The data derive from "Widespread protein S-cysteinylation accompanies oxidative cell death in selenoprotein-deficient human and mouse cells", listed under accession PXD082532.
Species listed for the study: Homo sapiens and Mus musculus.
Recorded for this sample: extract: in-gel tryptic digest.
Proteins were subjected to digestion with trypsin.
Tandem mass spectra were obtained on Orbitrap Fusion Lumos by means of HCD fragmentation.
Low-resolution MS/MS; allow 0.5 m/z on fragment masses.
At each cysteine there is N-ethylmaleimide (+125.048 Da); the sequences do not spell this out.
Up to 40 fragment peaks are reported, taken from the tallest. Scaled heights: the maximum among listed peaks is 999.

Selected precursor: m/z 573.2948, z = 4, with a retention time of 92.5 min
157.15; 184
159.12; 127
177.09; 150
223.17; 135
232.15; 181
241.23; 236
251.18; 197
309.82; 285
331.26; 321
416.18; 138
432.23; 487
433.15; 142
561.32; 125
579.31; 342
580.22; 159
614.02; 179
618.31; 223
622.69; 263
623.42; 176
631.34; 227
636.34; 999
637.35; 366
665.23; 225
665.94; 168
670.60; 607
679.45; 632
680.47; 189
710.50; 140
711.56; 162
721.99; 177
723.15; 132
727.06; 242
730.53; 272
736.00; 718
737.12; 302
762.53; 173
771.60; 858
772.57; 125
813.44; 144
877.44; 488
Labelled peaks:
y2 232.15
y3 331.26
y4 432.23
y5 579.31
y6 636.34
b11++ 622.69
b12++ 679.45
b13++ 736.00
b14++ 771.60
y5-H2O 561.32
y6-H2O 618.31
b13-H2O++ 727.06
b14-H2O++ 762.53
y4 iso1 433.15
y5 iso1 580.22
y6 iso1 637.35
Call: [+42.0106]-DNHSPEIQHGSLLALGFTVGR
Reliability: fair
Other candidates: none close
Observed mass: 2289.150 Da